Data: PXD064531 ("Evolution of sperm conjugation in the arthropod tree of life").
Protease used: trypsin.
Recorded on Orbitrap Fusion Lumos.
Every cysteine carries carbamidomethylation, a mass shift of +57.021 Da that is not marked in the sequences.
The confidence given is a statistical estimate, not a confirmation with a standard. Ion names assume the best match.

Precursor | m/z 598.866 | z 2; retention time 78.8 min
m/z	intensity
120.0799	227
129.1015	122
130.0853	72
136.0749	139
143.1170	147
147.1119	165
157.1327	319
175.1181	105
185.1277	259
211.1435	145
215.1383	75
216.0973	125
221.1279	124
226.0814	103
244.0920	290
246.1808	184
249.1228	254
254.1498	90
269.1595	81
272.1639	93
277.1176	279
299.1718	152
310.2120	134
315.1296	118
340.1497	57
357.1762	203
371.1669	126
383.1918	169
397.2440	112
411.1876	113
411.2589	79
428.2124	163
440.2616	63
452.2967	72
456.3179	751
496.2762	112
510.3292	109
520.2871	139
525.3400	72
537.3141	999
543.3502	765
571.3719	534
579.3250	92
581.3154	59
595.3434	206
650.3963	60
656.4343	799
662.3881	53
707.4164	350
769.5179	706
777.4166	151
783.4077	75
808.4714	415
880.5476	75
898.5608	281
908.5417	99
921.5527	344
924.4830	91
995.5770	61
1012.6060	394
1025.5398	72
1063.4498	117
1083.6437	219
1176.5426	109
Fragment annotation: none made
Interpretation: not identified
Neutral mass: 1195.717 Da